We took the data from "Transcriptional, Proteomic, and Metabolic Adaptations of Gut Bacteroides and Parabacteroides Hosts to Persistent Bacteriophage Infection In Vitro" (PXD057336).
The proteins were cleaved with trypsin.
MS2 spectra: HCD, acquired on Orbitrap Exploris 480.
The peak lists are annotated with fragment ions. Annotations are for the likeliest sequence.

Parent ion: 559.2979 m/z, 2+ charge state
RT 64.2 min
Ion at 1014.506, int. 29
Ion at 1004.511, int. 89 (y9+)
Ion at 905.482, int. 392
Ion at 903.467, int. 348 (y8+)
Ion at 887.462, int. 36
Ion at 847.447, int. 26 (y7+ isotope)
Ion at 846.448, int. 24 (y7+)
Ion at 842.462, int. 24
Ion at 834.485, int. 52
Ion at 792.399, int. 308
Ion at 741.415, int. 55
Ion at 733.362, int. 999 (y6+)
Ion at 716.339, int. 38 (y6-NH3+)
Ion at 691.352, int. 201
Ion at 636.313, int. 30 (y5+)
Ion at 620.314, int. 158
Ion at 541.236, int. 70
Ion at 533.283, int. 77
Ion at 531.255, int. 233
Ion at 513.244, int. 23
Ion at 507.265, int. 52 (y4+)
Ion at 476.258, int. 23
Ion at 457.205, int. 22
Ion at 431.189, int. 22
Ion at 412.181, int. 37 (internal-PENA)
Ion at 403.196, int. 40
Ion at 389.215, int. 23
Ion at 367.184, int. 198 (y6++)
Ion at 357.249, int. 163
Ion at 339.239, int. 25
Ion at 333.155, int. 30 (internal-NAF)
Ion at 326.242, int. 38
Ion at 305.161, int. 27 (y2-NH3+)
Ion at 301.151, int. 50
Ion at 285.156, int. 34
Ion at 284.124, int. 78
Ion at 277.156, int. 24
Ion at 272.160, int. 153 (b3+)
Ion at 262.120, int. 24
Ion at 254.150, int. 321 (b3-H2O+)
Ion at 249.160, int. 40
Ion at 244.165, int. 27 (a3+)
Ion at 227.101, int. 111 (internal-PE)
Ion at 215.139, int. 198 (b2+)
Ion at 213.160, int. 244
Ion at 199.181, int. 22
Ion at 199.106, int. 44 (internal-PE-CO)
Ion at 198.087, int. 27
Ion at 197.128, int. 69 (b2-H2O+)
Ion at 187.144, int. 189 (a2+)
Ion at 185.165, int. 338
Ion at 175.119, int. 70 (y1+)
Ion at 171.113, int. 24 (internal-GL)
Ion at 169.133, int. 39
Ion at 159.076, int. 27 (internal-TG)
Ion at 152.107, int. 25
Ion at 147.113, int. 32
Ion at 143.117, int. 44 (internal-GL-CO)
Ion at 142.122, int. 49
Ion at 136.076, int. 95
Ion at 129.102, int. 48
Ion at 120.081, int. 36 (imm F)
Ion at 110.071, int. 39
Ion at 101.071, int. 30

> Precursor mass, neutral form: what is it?
Result 1116.581 Da; calc: (m/z − 1.00728) × 2.

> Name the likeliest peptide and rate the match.
#1 LTGLPENAFR (confidence 0.90)
Looks chimeric with: VILTASGGPFR, 2+, precursor 559.32. Ions: b2+ 213.160, b3+ 326.242, y4+ 476.258, y5+ 533.283, y6+ 620.314, y7+ 691.352, y8+ 792.399, y9+ 905.482